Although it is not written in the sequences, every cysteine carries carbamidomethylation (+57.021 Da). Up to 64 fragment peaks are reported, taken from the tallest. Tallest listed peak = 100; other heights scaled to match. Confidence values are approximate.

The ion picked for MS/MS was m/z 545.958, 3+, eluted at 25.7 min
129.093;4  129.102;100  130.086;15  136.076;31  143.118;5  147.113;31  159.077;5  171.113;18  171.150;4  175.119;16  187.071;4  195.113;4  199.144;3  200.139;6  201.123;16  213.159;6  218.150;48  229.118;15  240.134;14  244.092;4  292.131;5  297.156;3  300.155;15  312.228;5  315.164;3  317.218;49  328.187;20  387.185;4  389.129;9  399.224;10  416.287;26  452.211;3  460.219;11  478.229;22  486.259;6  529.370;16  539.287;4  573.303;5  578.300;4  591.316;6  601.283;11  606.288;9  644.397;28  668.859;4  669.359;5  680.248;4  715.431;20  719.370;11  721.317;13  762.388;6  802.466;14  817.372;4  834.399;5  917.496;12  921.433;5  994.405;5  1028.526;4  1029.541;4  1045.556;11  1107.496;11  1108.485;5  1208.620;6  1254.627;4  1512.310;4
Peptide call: LGEKYQDSADIVVAK [99%]
PTMs: none
Molecular formula: C72H118N18O25
Backbone bonds with an ion: 13 of 14
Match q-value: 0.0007
Observed mass: 1634.852 Da
Order not fixed by the main ion series: L1-G2
Peaks accounted for: 129.102 y1-H2O, 130.086 y1-NH3, 136.076 Imm-Y, 143.118 a2, 147.113 y1, 159.077 internal SA, 171.113 b2, 171.150 internal VV-CO, 187.071 internal GE, 199.144 internal VV, 200.139 y2-H2O, 201.123 y2-NH3, 213.159 internal IV, 218.150 y2, 229.118 internal DI, 244.092 internal QD, 292.131 internal YQ, 297.156 internal GEK-H2O, 300.155 b3, 312.228 internal IVV, 315.164 internal GEK, 317.218 y3, 328.187 internal DIV, 387.185 internal SADI, 389.129 internal DSAD, 399.224 internal ADIV, 416.287 y4, 452.211 b8-H2O++, 478.229 internal GEKY, 529.370 y5, 573.303 b5-H2O, 591.316 b5, 644.397 y6, 668.859 y12++, 669.359 y12++ iso1, 715.431 y7, 719.370 b6, 802.466 y8, 817.372 b7-NH3, 834.399 b7, 917.496 y9, 921.433 b8, 1028.526 y10-NH3, 1045.556 y10, 1107.496 b10, 1208.620 y11

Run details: Material from Salmo salar was analysed. Skin mucus soluble protein (20 µg in PBS, pH 8 with ammonium bicarbonate) digested with trypsin overnight; nanoLC (Ultimate 3000) coupled to Q Exactive LC-MS/MS; MaxQuant label-free (MaxLFQ) quantification against salmon proteome. Experimental condition: material: skin mucus; time: 7 weeks of feeding. The digest was prepared with trypsin. Mass spectrometer: Q Exactive. Fragmentation method: HCD.